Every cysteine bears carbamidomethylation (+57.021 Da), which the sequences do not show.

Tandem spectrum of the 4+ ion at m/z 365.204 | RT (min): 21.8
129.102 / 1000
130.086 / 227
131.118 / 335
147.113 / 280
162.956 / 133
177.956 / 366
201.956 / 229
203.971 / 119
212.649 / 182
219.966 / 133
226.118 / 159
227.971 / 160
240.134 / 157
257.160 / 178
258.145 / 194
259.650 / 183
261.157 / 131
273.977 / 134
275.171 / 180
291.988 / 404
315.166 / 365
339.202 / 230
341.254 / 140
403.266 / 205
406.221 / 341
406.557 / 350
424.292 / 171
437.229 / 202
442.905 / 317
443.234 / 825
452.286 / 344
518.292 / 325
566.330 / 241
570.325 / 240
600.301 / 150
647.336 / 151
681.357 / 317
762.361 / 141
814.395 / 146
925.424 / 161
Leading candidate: LQGK(me3)INDEDKQK
P(correct): 80%
Runners-up: something else 20%
Observed mass: 1456.787 Da
Fragment matches:
- 129.102: y1-H2O
- 315.166: y5-H2O(2+)
- 406.557: y10(3+) M+1
- 452.286: b4-NH3
- 406.221: y10(3+)
- 518.292: y4
- 147.113: y1
- 130.086: y1-NH3
- 403.266: y3
- 258.145: y2-NH3
- 259.650: y4(2+)
- 275.171: y2
- 257.160: y2-H2O
- 647.336: y5
- 762.361: y6
- 341.254: GK(me3)I internal

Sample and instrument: The analysed material came from Homo sapiens. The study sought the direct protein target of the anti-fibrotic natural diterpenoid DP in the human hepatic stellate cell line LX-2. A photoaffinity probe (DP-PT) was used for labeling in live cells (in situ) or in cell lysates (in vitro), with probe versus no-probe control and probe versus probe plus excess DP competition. Experimental condition: strain: LX-2; material: hepatic stellate cells (live-cell labeling); comparison: 20 µM DP-PT probe versus 20 µM DP-PT probe plus 100 µM DP. Enzyme: trypsin. MS2 spectra: HCD, acquired on Q Exactive.